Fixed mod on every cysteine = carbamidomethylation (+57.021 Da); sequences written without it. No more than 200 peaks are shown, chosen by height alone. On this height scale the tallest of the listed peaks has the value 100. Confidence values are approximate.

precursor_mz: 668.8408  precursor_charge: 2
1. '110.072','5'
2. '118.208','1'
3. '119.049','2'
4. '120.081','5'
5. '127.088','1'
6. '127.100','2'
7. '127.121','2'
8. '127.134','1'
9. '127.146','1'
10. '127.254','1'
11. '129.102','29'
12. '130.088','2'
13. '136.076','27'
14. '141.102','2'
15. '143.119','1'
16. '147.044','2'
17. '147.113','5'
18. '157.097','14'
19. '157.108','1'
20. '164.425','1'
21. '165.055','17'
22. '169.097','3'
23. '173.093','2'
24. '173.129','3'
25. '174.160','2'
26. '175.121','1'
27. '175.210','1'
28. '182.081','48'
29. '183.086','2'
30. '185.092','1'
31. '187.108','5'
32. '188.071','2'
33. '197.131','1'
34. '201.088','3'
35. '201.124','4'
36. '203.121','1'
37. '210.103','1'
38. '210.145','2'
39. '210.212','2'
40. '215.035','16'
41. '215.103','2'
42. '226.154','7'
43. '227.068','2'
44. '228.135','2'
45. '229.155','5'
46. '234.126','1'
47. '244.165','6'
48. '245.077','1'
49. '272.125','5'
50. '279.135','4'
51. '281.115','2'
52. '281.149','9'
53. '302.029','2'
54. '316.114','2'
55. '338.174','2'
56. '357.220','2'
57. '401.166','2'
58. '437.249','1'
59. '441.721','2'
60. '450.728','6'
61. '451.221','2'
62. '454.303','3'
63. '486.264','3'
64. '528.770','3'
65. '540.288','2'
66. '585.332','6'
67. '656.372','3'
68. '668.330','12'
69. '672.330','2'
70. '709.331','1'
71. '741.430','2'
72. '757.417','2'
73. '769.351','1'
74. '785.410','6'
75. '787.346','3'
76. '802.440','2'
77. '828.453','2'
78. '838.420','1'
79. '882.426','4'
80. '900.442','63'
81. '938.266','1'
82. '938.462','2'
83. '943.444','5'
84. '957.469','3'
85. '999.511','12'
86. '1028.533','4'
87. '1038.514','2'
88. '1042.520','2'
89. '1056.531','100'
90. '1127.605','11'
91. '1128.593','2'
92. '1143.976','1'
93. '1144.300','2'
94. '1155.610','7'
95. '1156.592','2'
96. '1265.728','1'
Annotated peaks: 129.102 VG-28 internal | 136.076 imm. Y | 157.097 VG internal | 173.093 EA-28 internal | 173.129 a2 | 182.081 y1 | 183.086 y1 iso1 | 187.108 DV-28 internal | 201.088 EA internal | 201.124 b2 | 215.103 DV internal | 227.068 ED-18 internal | 245.077 ED internal | 272.125 DVG internal | 281.149 y2 | 316.114 AED internal | 338.174 y3 | 357.220 b3 | 401.166 EDVG internal | 441.721 b8-18^2+ | 450.728 b8^2+ | 528.770 b10^2+ | 585.332 b5 | 656.372 b6 | 757.417 a7 | 785.410 b7 | 882.426 b8-18 | 900.442 b8 | 999.511 b9 | 1028.533 a10 | 1038.514 b10-18 | 1056.531 b10 | 1127.605 a11 | 1155.610 b11
Best hit: ISRVEAEDVGVY - 99%
Mods: none
Calculated monoisotopic mass: 1335.6670 Da
Mass error: +0.0 ppm
Share of listed intensity explained: 69%
Bonds covered: 9 of 11
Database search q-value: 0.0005
Measured neutral mass: 1335.667 Da
Termini: one end was not made by the enzyme
Residues the ladder does not order: I1-S2, V4-E5

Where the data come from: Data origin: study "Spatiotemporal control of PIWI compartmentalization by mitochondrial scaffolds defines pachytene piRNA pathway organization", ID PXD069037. Sample species: Mus musculus. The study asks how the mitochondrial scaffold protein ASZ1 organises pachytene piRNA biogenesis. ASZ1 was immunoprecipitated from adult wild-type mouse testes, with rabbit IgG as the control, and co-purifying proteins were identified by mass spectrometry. Sample conditions: material: testis; genotype: wild type; time: adult; extract: immunoprecipitate. The proteins had been digested by trypsin. Spectrometer: Q Exactive. These are deconvoluted peaks, so an ion of higher charge, the precursor included, can appear at its 1+ m/z.